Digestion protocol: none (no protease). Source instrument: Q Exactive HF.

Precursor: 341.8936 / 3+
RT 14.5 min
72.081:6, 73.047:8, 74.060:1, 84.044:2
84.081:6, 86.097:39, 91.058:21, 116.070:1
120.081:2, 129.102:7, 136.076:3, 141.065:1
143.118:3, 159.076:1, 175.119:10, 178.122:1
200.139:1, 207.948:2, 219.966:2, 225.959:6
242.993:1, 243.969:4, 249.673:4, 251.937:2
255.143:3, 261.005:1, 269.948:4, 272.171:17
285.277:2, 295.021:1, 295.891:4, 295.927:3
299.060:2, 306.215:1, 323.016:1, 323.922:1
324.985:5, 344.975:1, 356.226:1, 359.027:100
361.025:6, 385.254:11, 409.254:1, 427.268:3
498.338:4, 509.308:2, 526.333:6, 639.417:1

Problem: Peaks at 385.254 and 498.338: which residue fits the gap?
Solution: Delta = 113.084; match: leucine or isoleucine (L/I) (residue mass 113.084).

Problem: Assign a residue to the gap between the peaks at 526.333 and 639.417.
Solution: Spacing 113.084 -> leucine or isoleucine (L/I), residue mass 113.084.

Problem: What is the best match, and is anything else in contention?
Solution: GLKQVIIPR (99%)

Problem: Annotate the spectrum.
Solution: {"175.119": "y1", "272.171": "y2", "385.254": "y3", "498.338": "y4", "249.673": "y4^2", "427.268": "b4", "526.333": "b5", "639.417": "b6", "255.143": "y2-NH3", "409.254": "b4-H2O", "509.308": "b5-NH3", "143.118": "a2", "356.226": "int. KQV", "72.081": "immonium V", "84.044": "immonium Q-NH3", "84.081": "immonium K-NH3", "86.097": "immonium L/I"}